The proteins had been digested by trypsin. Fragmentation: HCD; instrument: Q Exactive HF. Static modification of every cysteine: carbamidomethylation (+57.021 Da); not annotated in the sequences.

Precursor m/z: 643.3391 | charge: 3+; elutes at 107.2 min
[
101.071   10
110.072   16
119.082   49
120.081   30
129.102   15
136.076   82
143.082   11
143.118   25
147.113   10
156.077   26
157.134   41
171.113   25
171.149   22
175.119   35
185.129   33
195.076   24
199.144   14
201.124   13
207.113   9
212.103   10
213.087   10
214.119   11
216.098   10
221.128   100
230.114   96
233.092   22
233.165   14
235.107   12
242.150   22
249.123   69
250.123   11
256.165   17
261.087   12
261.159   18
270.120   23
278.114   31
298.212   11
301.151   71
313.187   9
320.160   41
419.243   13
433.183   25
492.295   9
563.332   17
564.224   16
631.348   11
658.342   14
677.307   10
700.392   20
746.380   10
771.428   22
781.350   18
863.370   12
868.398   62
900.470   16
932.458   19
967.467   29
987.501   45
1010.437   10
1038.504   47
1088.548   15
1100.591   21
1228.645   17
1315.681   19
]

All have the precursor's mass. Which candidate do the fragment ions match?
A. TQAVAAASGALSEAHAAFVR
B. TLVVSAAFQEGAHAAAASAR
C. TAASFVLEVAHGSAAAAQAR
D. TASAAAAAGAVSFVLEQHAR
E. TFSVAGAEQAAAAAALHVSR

A fits best. In terms of matched b and y ions, the counts are 13 for A, 1 for B, 1 for C, 1 for D and 2 for E.

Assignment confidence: 99%
Identified fragments: 175.119 [y_1], 492.295 [y_4], 563.332 [y_5], 700.392 [y_6], 771.428 [y_7], 900.470 [y_8], 987.501 [y_9], 1100.591 [y_10], 1228.645 [y_12], 1315.681 [y_13], 658.342 [y_13^2+], 230.114 [b_2], 301.151 [b_3], 212.103 [b_2-H2O], 213.087 [b_2-NH3], 214.119 [internal-AAA], 216.098 [internal-ASG], 242.150 [internal-AVA], 313.187 [internal-AVAA], 101.071 [imm(Q)], 110.072 [imm(H)], 120.081 [imm(F)]